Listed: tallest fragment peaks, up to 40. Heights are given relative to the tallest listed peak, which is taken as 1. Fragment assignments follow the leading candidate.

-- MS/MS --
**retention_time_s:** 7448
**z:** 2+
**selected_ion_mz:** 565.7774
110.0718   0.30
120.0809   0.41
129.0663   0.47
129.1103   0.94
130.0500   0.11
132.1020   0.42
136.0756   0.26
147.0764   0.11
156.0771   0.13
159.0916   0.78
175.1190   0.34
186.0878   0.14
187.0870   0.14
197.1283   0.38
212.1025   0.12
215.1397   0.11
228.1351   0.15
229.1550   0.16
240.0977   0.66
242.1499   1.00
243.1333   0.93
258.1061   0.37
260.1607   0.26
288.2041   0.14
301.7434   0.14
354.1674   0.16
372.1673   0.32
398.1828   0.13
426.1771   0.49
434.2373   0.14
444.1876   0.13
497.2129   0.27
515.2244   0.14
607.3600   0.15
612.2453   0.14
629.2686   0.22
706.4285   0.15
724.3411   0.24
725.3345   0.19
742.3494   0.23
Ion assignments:
132.1020 → y1
260.1607 → y2
258.1061 → b2
444.1876 → b3
515.2244 → b4
629.2686 → b5
742.3494 → b6
242.1499 → y2-H2O
243.1333 → y2-NH3
240.0977 → b2-H2O
426.1771 → b3-H2O
497.2129 → b4-H2O
612.2453 → b5-NH3
724.3411 → b6-H2O
186.0878 → int(AN)
228.1351 → int(NL)
372.1673 → int(WAN)
159.0916 → Imm-W
First choice: EQWANLEQL (0.99)
Mods: none
Molecular formula: C50H75N13O17
Calculated mass: 1129.5404 Da
Explained intensity: 57%
Backbone bonds with an ion: 7 of 8
Source protein: Spectrin beta chain, non-erythrocytic 1 (SPTBN1, Q01082)
Position in protein: 724-732
Precursor neutral mass: 1129.540 Da

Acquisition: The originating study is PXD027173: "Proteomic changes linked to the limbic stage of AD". Derived from Homo sapiens. Conditions of this sample: material: brain tissue, entorhinal cortex; clinical group: Alzheimer's disease (Braak stage III-IV); extract: NAS-d3 chemical acetylation, unenriched peptides (global proteome and acetylome). The protease here was trypsin. MS instrument: Q Exactive HF | fragmentation: HCD.